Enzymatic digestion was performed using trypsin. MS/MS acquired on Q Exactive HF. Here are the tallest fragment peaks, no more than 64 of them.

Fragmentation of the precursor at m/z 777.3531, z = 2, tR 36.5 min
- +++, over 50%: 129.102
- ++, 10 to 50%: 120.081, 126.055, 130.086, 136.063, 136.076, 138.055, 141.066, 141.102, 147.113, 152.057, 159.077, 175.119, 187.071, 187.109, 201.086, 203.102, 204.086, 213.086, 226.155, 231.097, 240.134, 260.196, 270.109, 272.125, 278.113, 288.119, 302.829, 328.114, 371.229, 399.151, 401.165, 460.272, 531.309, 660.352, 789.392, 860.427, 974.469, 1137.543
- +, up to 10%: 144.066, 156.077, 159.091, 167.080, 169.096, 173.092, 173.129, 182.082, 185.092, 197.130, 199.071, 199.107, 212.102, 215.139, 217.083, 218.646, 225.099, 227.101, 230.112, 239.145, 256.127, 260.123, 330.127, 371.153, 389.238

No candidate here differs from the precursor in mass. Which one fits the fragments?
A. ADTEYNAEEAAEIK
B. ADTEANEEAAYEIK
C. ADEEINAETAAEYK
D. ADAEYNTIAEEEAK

ADTEYNAEEAAEIK, labeled A. Per candidate, the matched b and y ions number 12 for A, 6 for B, 2 for C and 3 for D.

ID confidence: firm
Labelled peaks:
129.102 → y1-18
130.086 → y1-17
136.076 → imm. Y
147.113 → y1
159.077 → a2
187.071 → b2
260.123 → a3
260.196 → y2
270.109 → b3-18
272.125 → int. EAA
288.119 → b3
330.127 → int. AEE
371.229 → y3-18
389.238 → y3
399.151 → b4-18
401.165 → int. AEEA
460.272 → y4
531.309 → y5
660.352 → y6
789.392 → y7
860.427 → y8
974.469 → y9
1137.543 → y10